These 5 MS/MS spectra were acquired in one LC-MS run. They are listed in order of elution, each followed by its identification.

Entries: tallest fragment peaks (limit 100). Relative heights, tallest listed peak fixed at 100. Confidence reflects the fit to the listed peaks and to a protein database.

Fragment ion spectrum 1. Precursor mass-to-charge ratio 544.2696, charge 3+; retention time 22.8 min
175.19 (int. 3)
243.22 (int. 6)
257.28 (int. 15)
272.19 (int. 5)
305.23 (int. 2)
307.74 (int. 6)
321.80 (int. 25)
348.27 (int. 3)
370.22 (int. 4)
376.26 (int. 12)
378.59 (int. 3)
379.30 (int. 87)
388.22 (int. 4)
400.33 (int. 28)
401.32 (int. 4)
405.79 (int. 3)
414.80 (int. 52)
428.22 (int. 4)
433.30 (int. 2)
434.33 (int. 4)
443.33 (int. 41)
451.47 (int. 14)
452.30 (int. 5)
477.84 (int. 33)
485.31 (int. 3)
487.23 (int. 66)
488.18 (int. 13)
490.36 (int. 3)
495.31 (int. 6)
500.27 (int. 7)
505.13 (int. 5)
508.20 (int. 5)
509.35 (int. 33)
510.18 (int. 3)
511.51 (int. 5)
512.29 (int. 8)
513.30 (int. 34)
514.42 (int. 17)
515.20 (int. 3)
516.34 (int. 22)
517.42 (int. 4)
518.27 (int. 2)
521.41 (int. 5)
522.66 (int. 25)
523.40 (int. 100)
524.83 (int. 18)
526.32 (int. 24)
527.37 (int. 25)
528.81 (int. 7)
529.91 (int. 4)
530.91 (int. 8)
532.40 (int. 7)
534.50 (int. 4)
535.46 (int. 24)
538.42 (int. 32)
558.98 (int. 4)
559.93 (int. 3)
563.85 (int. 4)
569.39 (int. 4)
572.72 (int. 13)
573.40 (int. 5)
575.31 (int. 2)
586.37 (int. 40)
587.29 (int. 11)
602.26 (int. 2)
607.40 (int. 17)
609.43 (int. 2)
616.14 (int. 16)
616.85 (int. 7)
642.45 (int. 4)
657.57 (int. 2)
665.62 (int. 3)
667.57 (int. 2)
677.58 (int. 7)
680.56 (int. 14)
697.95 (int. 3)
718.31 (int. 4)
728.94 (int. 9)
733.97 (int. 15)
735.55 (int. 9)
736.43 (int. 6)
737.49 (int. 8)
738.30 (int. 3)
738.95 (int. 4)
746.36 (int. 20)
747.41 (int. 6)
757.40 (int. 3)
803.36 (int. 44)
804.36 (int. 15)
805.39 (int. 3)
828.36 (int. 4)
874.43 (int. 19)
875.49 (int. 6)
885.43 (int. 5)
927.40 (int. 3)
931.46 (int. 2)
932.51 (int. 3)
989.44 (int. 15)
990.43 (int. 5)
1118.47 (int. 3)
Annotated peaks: {"523.40": "b(7)++", "379.30": "b(4)++", "487.23": "y(4)", "414.80": "b(5)++", "803.36": "y(7)", "443.33": "b(6)++", "586.37": "y(5)", "513.30": "b(2)", "538.42": "parent-H2O+++", "400.33": "y(3)", "321.80": "b(3)++", "746.36": "y(6)", "874.43": "y(8)", "607.40": "b(9)-H2O++", "616.14": "b(9)++", "989.44": "y(9)", "804.36": "y(7) isotope", "257.28": "b(2)++", "488.18": "y(4) isotope", "572.72": "b(8)++", "376.26": "b(1)", "587.29": "y(5) isotope", "728.94": "b(11)++", "875.49": "y(8) isotope", "747.41": "y(6) isotope", "885.43": "b(6)", "990.43": "y(9) isotope", "401.32": "y(3) isotope", "828.36": "b(5)", "642.45": "b(3)", "485.31": "a(2)", "757.40": "b(4)", "175.19": "y(1)", "348.27": "a(1)", "1118.47": "y(10)"}
Possible peptides:
1. [TMTpro]-AHEDAGC[Carbamidomethyl]VSPQR: 0.99

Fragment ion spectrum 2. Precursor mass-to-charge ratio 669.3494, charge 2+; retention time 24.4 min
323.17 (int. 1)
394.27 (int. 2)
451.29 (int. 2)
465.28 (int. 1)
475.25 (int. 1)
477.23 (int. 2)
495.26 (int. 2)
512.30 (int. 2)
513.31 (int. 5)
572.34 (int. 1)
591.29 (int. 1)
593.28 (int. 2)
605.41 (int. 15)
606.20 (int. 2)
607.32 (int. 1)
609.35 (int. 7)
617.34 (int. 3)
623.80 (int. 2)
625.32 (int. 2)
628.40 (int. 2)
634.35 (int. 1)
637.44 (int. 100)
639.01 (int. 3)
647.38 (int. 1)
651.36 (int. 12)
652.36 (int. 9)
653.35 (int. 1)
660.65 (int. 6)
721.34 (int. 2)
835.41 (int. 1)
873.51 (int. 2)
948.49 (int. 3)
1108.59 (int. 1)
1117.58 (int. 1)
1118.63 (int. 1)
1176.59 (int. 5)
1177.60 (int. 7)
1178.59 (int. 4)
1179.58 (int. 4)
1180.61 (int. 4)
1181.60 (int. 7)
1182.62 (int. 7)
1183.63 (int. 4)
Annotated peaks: {"948.49": "b(6)", "617.34": "y(6)"}
Possible peptides:
1. [TMTpro]-C[Carbamidomethyl]QQGGINTR: 0.90

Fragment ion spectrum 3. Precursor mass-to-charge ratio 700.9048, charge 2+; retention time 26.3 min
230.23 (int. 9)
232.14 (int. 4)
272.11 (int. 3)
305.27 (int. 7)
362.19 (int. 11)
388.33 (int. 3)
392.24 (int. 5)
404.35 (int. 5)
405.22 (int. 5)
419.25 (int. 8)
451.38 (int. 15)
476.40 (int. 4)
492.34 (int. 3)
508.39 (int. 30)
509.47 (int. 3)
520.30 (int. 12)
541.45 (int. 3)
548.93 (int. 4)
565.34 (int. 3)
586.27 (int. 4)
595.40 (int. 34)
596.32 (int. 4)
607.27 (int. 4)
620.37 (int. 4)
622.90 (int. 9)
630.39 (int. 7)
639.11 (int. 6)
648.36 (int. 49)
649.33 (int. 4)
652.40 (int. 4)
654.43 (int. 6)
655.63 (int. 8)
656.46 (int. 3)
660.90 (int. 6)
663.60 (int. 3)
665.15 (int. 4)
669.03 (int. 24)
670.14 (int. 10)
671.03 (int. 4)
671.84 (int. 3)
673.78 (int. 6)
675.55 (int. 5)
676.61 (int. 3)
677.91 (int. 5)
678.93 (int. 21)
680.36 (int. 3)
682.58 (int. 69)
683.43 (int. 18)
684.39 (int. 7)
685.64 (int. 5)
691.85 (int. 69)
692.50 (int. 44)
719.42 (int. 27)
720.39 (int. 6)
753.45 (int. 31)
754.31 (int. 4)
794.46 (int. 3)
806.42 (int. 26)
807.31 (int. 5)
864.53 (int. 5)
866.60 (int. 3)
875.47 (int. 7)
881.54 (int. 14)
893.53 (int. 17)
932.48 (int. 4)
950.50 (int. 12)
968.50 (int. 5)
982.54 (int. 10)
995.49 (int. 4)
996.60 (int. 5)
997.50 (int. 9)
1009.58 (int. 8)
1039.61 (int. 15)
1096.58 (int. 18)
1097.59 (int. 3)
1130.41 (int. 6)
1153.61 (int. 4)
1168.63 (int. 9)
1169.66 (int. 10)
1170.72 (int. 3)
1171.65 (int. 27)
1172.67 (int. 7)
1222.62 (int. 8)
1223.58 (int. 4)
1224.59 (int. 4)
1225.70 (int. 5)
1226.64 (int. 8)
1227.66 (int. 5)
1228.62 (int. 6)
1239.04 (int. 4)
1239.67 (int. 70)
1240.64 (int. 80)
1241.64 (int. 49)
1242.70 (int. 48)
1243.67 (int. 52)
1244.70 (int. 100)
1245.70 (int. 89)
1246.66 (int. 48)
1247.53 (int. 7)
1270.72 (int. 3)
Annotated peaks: {"691.85": "parent-H2O++", "682.58": "y(4)", "648.36": "b(4)", "595.40": "y(3)", "753.45": "y(5)", "508.39": "y(2)", "719.42": "b(5)", "806.42": "b(6)", "683.43": "y(4) isotope", "893.53": "b(7)", "451.38": "y(1)", "1039.61": "y(8)", "881.54": "y(6)", "950.50": "b(8)", "520.30": "b(3)", "362.19": "b(1)", "982.54": "y(7)", "419.25": "b(2)", "630.39": "b(4)-H2O", "875.47": "b(7)-H2O", "720.39": "b(5) isotope", "864.53": "y(6)-NH3", "807.31": "b(6) isotope", "596.32": "y(3) isotope", "620.37": "a(4)", "932.48": "b(8)-H2O", "649.33": "b(4) isotope", "754.31": "y(5) isotope", "492.34": "a(3)", "509.47": "y(2) isotope"}
Possible peptides:
1. [TMTpro]-GGTQASSGK[TMTpro]: 0.99

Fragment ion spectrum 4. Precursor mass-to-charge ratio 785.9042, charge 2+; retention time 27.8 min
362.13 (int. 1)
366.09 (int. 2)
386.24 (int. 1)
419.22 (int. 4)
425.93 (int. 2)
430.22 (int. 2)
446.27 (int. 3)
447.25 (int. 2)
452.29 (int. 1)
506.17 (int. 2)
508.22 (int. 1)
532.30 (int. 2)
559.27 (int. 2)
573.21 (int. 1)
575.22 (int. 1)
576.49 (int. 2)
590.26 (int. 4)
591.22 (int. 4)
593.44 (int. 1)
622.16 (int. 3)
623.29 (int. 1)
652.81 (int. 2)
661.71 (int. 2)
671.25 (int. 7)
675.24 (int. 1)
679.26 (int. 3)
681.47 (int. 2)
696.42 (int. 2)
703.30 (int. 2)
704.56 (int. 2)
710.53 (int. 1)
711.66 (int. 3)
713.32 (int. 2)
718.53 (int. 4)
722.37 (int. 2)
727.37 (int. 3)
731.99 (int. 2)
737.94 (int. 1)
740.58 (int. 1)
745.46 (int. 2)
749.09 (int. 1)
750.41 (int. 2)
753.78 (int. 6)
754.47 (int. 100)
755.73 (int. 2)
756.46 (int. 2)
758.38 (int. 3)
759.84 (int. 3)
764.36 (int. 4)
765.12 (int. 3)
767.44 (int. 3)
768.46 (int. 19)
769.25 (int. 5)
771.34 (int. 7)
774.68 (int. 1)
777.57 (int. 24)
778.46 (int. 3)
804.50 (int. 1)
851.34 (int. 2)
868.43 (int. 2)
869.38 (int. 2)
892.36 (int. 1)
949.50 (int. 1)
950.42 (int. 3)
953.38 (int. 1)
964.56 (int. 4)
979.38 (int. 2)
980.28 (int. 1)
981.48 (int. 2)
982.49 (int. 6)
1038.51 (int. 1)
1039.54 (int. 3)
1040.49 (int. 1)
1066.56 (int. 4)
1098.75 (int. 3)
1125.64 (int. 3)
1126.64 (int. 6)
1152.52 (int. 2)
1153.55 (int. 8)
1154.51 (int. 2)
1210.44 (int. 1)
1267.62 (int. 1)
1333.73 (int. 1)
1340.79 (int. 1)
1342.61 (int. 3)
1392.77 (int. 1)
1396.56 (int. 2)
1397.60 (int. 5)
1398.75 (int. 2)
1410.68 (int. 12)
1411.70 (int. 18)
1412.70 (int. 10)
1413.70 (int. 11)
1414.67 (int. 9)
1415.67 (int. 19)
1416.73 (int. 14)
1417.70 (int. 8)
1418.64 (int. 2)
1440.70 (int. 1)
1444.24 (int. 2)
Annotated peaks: {"419.22": "b(1)", "964.56": "b(7)-NH3", "590.26": "y(6)", "1125.64": "b(9)", "446.27": "y(4)", "767.44": "b(5)", "981.48": "b(7)", "1152.52": "y(12)", "868.43": "b(6)", "750.41": "b(5)-NH3"}
Possible peptides:
1. [TMTpro]-NSSSSTIGSPSSR: 0.90

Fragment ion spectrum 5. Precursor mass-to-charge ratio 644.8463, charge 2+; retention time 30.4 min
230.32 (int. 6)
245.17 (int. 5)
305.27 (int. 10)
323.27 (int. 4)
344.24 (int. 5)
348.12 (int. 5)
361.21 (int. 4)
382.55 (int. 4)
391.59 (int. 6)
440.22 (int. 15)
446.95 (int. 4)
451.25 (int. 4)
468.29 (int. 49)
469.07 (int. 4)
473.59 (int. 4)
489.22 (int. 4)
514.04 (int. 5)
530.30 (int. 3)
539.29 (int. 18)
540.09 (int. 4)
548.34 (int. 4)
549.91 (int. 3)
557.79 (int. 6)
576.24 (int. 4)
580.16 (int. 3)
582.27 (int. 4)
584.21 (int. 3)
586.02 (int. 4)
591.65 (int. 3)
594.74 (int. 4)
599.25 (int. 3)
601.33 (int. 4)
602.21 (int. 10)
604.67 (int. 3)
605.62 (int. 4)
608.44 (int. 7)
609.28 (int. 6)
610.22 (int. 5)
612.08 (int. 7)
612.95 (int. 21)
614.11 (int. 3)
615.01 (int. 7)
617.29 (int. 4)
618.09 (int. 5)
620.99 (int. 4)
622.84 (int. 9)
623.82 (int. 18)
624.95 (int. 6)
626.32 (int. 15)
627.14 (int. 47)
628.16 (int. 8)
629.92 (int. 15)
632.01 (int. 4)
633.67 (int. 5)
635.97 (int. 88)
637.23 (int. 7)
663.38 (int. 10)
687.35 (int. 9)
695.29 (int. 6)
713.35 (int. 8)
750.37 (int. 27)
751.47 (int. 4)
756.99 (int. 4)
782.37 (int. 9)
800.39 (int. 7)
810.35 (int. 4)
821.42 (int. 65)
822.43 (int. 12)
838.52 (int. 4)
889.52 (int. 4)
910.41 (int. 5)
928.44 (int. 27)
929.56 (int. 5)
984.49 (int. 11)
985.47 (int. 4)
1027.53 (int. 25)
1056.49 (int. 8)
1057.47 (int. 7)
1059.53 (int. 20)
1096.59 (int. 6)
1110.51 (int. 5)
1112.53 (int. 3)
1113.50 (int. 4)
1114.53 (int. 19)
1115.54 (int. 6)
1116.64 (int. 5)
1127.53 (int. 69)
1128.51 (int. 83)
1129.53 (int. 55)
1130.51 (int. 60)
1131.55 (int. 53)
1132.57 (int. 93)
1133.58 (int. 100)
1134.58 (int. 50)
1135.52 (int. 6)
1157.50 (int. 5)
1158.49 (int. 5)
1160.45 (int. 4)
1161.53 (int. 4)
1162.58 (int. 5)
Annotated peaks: {"635.97": "parent-H2O++", "821.42": "y(8)", "468.29": "b(1)", "750.37": "y(7)", "928.44": "b(6)", "1027.53": "b(7)", "1114.53": "b(8)", "539.29": "b(2)", "626.32": "b(3)", "440.22": "a(1)", "822.43": "y(8) isotope", "663.38": "y(6)", "782.37": "b(5)-H2O", "713.35": "b(4)", "800.39": "b(5)", "1115.54": "b(8) isotope", "695.29": "b(4)-H2O", "1096.59": "b(8)-H2O", "929.56": "b(6) isotope", "910.41": "b(6)-H2O", "361.21": "y(3)", "576.24": "y(5)", "489.22": "y(4)", "751.47": "y(7) isotope"}
Possible peptides:
1. [TMTpro]-YASSSQVSR: 0.99

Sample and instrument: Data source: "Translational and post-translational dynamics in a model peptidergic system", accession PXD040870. The sample originates from Rattus norvegicus. Sample details: strain: Sprague Dawley; material: supraoptic nucleus (neuronal cell bodies); group: treatments mixed within TMT plex: control and 48 h water deprivation; fraction: 12. enzyme=trypsin. Tandem mass spectra were obtained on Orbitrap Fusion Lumos by means of CID fragmentation. Fragment m/z values are accurate only to about 0.5.